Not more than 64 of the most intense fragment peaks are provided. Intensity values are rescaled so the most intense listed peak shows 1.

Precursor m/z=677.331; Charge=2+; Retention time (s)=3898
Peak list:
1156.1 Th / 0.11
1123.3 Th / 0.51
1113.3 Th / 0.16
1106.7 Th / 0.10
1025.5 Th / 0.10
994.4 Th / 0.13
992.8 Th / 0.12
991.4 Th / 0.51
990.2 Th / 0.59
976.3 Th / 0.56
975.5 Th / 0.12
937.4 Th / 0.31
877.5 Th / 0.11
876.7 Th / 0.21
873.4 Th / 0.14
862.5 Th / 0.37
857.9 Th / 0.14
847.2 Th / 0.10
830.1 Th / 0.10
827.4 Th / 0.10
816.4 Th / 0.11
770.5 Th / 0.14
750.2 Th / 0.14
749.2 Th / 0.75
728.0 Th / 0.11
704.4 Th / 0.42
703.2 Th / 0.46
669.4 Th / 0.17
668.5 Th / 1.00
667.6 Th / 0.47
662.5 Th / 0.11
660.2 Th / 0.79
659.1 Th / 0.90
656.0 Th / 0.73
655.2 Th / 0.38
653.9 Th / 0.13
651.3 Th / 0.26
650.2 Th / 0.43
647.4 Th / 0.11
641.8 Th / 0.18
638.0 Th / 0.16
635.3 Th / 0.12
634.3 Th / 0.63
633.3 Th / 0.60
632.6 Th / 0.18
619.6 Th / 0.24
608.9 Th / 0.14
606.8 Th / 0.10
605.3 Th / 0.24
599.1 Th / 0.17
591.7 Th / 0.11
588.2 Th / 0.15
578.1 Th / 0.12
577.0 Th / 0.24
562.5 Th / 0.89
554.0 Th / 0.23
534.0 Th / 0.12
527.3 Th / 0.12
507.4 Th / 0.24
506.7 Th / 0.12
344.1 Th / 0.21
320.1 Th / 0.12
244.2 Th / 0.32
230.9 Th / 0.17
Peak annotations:
344.1 → y2 +YR(+6)
507.4 → y3 +Y
749.2 → y5 +NQ
862.5 → y6 +L
976.3 → y7 +N
1123.3 → y8 +F
562.5 → y8++
230.9 → b2 +TE
605.3 → b5 +FNL
847.2 → b7 +NQ
588.2 → b5-NH3
668.5 → precursor-H2O++
750.2 → y5 iso1
Interpretation: TEFNLNQYYR(+6) 0.99
Chemical formula: C55[13C]6H86N16O19
Share of listed intensity explained: 29%
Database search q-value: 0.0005
Organism: Mus musculus
Precursor neutral mass: 1352.647 Da
Residues whose order the peaks leave open: T1-E2, N6-Q7, Y9-R10

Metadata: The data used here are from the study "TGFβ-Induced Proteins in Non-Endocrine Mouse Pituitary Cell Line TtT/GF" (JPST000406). The sample was sourced from Mus musculus. Recorded for this sample: strain: TtT/GF; material: cultured cells; silac mix: vehicle (light) and TGFβ (heavy); fraction: fraction 9. Enzyme: trypsin. The peptides were measured on LTQ Orbitrap. Low-resolution MS/MS; allow 0.5 m/z on fragment masses.